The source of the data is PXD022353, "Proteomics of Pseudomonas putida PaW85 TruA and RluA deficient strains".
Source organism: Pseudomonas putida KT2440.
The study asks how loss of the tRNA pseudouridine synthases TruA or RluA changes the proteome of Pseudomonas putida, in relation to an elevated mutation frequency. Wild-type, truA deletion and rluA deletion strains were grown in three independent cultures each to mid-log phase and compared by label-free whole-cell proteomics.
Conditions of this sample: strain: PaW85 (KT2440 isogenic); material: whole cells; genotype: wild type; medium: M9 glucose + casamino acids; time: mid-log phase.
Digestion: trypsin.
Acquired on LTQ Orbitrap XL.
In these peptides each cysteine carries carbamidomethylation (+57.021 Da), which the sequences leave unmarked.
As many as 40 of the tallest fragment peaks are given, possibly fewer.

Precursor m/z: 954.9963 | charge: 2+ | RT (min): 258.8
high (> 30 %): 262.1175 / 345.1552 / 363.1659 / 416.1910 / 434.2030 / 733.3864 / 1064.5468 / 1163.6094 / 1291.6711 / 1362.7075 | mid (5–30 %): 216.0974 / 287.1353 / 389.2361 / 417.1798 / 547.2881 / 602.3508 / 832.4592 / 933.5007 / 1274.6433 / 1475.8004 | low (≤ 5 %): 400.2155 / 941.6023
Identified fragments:
- y_12, 1362.71
- y_9, 1064.55
- b_4-H2O, 416.19
- b_3-H2O, 345.16
- b_2, 262.12
- y_10, 1163.61
- y_11, 1291.67
- b_4, 434.20
- b_3, 363.17
- y_6, 733.39
- y_8, 933.50
- y_13, 1475.80
- y_5, 602.35
- y_3, 389.24
- internal-NT, 216.10
- internal-NTA, 287.14
- y_11-NH3, 1274.64
- y_7, 832.46
- b_5, 547.29
- b_4-NH3, 417.18
- internal-NTAI, 400.22
Interpretation: FNTAIAQVMTVMNVLEK [0.99]
Error: -3.6 ppm | Intensity explained: 99% | Bond coverage: 12 of 16 | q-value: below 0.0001 | Source protein: Leucine--tRNA ligase (leuS, Q88DN1) | Location: 730-746 | Neutral mass: 1907.978 Da